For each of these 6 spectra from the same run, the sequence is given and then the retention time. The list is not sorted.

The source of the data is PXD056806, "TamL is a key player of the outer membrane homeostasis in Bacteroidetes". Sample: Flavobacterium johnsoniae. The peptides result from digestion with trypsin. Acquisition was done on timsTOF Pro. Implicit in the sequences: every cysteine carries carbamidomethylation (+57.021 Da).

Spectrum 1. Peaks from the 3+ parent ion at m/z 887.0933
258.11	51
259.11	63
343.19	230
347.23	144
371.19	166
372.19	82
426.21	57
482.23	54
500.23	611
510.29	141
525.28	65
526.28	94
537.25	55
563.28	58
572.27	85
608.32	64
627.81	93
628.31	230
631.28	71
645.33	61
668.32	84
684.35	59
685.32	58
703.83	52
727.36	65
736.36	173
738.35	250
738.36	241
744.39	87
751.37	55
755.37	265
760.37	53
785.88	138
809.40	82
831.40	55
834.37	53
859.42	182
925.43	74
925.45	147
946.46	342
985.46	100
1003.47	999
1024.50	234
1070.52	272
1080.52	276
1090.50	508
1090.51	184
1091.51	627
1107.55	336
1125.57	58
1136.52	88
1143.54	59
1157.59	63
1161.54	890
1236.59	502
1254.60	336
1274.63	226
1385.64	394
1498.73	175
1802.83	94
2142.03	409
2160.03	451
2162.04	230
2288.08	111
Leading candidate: AEGLEPAAWVTEMLASGSDSFYTVK
Assignment confidence: 0.99
Annotation: {"b3": 258.11, "y3": 347.23, "b4": 371.19, "b5-H2O": 482.23, "b5": 500.23, "y4": 510.29, "internal PAAWV": 525.28, "y10-NH3²⁺": 537.25, "y11-H2O²⁺": 572.27, "b7": 668.32, "y6-NH3": 727.36, "y6": 744.39, "y7": 859.42, "b9": 925.43, "y8": 946.46, "y9-H2O": 985.46, "y9": 1003.47, "b10": 1024.50, "y20²⁺": 1080.52, "y10": 1090.50, "y10 M+1": 1091.51, "b11-H2O": 1107.55, "b11": 1125.57, "y21-NH3²⁺": 1136.52, "y11-H2O": 1143.54, "y11": 1161.54, "b12-H2O": 1236.59, "b12": 1254.60, "y12": 1274.63, "b13": 1385.64, "b14": 1498.73, "y20-H2O": 2142.03, "y20": 2160.03}
Recorded at 85.3 min

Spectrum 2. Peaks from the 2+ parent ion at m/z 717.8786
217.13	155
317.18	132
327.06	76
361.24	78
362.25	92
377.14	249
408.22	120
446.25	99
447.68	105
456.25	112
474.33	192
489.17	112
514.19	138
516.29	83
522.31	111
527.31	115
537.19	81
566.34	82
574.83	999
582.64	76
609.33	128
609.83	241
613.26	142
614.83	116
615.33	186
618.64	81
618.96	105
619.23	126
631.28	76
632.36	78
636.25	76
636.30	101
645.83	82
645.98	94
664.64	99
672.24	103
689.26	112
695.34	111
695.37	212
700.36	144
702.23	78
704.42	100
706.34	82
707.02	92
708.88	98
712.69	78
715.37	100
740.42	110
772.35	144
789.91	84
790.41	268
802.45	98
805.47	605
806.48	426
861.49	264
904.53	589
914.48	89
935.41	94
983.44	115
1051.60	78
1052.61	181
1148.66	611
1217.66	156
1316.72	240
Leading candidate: DGNPFVTTEITLK
Assignment confidence: 0.99
Annotation: {"y3": 361.24, "y4": 474.33, "b5-NH3": 514.19, "y10²⁺": 574.83, "b6-NH3": 613.26, "y6": 704.42, "parent-H2O²⁺": 708.88, "y7": 805.47, "y8": 904.53, "y9": 1051.60, "y10": 1148.66}
Recorded at 70.5 min

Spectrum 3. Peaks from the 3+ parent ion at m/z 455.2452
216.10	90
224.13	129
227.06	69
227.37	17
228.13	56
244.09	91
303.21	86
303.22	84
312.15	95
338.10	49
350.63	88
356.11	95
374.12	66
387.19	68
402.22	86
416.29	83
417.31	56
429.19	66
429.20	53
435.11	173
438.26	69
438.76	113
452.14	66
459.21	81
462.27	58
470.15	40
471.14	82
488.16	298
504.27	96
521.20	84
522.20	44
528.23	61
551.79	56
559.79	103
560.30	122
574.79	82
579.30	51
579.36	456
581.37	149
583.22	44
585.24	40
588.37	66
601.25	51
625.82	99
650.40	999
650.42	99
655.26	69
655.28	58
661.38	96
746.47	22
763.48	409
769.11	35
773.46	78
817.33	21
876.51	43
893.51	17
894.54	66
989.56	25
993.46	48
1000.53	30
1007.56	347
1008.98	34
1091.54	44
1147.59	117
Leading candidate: INEDEIAYLKR
Assignment confidence: 0.99
Annotation: {"internal NE-CO": 216.10, "b2": 228.13, "internal NE": 244.09, "y3": 416.29, "y7-NH3²⁺": 438.26, "internal NEDE": 488.16, "y9-H2O²⁺": 559.79, "y9-NH3²⁺": 560.30, "y4": 579.36, "b5": 601.25, "y10²⁺": 625.82, "y5": 650.40, "y6": 763.48, "y8-H2O": 989.56, "y8": 1007.56}
Recorded at 42.6 min

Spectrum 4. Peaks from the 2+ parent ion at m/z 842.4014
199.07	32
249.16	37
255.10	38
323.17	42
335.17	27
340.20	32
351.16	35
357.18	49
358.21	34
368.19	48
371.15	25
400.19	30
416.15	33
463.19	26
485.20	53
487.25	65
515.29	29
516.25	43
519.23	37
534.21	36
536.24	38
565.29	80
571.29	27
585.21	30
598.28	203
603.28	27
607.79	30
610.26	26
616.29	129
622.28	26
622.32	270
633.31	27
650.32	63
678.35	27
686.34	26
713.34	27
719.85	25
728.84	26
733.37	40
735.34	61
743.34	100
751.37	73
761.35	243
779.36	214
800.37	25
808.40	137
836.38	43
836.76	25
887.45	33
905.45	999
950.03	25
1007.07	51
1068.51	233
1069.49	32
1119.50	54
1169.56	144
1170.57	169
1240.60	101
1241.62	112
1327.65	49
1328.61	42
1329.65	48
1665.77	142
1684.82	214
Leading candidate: GGLESATYPWGGPYTK
Assignment confidence: 0.99
Annotation: {"b4": 357.18, "y5": 565.29, "b7-H2O": 598.28, "b7": 616.29, "y6": 622.32, "y13²⁺": 728.84, "b8-H2O": 761.35, "b8": 779.36, "y7": 808.40, "y8-H2O": 887.45, "y8": 905.45, "y9": 1068.51, "b11": 1119.50, "y10": 1169.56, "y10 M+1": 1170.57, "y11": 1240.60}
Recorded at 62.2 min

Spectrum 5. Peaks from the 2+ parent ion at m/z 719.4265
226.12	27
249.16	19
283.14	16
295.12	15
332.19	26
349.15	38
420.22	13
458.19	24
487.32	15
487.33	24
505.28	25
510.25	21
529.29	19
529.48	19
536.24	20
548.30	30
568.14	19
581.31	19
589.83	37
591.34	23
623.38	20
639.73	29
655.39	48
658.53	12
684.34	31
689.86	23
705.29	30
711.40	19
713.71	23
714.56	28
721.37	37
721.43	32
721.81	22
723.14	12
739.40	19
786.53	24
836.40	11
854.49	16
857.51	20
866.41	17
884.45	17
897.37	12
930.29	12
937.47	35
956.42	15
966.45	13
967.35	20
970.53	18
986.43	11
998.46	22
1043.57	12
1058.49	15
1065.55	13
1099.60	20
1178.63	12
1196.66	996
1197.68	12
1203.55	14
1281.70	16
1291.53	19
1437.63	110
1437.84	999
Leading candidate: KIPGANAGIENILK
Assignment confidence: 0.99
Annotation: {"internal PGA": 226.12, "y4": 487.32, "b12-NH3²⁺": 581.31, "b12²⁺": 589.83, "y13²⁺": 655.39, "y8": 857.51, "b11": 1065.55, "y11": 1099.60, "b12": 1178.63, "y12": 1196.66, "parent": 1437.84}
Recorded at 57.4 min

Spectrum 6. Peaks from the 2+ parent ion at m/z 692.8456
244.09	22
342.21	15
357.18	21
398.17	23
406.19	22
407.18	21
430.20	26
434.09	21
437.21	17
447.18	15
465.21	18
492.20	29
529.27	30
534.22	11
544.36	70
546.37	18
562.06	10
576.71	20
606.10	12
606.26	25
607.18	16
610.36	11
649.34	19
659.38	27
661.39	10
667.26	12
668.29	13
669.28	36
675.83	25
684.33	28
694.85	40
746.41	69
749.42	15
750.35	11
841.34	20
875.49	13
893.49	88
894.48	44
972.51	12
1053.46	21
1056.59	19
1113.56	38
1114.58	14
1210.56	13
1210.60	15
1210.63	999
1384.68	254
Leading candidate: SSPGYFSDLQKR
Assignment confidence: 0.99
Annotation: {"internal DLQ": 357.18, "internal YFS": 398.17, "internal PGYF": 465.21, "y4": 544.36, "y11²⁺": 649.34, "y5": 659.38, "parent-NH3²⁺": 684.33, "y6": 746.41, "b8": 841.34, "y7-H2O": 875.49, "y7": 893.49, "y9": 1113.56, "b11": 1210.56, "y10": 1210.63, "parent": 1384.68}
Recorded at 35.5 min